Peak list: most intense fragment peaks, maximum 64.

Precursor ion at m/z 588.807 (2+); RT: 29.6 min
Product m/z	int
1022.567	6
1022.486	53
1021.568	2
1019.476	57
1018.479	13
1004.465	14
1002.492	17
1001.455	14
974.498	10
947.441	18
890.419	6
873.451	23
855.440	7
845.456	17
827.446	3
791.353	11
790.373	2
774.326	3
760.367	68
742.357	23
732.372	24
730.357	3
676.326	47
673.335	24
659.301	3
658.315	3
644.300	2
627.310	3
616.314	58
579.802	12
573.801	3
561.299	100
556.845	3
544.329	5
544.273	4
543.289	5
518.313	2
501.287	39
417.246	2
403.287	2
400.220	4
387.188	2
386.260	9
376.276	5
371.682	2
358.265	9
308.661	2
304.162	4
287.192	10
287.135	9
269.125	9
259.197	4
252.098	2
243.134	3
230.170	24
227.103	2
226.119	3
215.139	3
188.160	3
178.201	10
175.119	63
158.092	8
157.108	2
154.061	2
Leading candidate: (tmt)-GVDDGSLER [99%]
Elemental formula: C45[13C]4H82N13[15N]O19
Theoretical neutral mass: 1175.5985 Da
Backbone bonds with an ion: 8 of 8
Species: Mus musculus
Neutral mass: 1175.599 Da
Order not shown by the fragments: none
Peak annotations: 157.108 is y1-18; 158.092 is y1-17; 175.119 is y1; 215.139 is internal LE-28; 230.170 is tag ion; 243.134 is internal LE; 259.197 is a1; 287.135 is y2-17; 287.192 is b1; 304.162 is y2; 358.265 is a2; 386.260 is b2; 387.188 is internal GSLE; 400.220 is y3-17; 417.246 is y3; 501.287 is b3; 543.289 is y5-18; 544.273 is y5-17; 561.299 is y5; 579.802 is precursor-18(2+); 616.314 is b4; 658.315 is y6-18; 659.301 is y6-17; 673.335 is b5; 676.326 is y6; 732.372 is a6; 742.357 is b6-18; 760.367 is b6; 774.326 is y7-17; 791.353 is y7; 845.456 is a7; 855.440 is b7-18; 873.451 is b7; 890.419 is y8; 974.498 is a8; 1002.492 is b8

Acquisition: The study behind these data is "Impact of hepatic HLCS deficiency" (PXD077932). The sample derives from Mus musculus. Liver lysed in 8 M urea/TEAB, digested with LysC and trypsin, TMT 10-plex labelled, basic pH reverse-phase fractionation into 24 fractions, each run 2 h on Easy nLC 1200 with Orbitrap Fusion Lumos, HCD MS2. Experimental condition: run type: fraction series; material: liver; genotype: Hlcs floxed; time: 24 h fasted; tmt mix: eGFP-injected control and iCre-injected Hlcs liver knockout; fraction: 15. Digest: trypsin. Recorded with HCD fragmentation (instrument: Orbitrap Fusion Lumos).